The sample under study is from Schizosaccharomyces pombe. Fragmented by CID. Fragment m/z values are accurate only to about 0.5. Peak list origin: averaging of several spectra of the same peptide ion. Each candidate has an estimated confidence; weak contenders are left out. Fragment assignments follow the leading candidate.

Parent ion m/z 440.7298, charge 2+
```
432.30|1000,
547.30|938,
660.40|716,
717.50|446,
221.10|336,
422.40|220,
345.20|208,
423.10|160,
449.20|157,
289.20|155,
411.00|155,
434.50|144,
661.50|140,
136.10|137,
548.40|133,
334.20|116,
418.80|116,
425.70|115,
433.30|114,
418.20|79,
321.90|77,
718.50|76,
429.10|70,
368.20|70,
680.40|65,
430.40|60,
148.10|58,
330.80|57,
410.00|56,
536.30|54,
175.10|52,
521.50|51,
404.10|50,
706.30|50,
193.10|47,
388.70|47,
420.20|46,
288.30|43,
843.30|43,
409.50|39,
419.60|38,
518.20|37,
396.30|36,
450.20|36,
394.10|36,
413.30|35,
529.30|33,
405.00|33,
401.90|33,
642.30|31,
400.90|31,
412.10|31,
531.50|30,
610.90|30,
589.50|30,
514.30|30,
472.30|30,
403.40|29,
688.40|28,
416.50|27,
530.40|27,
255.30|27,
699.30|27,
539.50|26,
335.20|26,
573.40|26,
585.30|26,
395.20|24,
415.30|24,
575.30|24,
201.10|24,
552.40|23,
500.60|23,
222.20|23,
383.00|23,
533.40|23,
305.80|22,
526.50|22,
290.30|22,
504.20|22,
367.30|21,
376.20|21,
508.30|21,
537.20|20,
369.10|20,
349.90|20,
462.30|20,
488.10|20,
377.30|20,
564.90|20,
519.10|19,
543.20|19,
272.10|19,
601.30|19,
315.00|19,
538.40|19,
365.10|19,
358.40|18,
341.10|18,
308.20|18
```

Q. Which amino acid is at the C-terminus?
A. R (arginine).

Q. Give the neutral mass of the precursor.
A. The calculation (m/z − 1.00728) × 2 returns 879.445 Da.

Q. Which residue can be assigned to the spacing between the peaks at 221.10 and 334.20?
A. With a residue mass of 113.08, leucine or isoleucine (L/I) matches the gap of 113.10.

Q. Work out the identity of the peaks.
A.
* 175.10 = y1 +R
* 288.30 = y2 +I
* 345.20 = y3 +G
* 432.30 = y4 +S
* 547.30 = y5 +D
* 660.40 = y6 +L
* 717.50 = y7 +G
* 221.10 = b2 +YG
* 334.20 = b3 +L
* 449.20 = b4 +D
* 536.30 = b5 +S
* 706.30 = b7 +GI
* 529.30 = y5-H2O
* 518.20 = b5-H2O
* 575.30 = b6-H2O
* 688.40 = b7-H2O
* 193.10 = a2
* 433.30 = y4 M+1
* 450.20 = b4 M+1
* 537.20 = b5 M+1
* 548.40 = y5 M+1
* 661.50 = y6 M+1
* 718.50 = y7 M+1

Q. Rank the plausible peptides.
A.
1. YGLDSGIR: 99%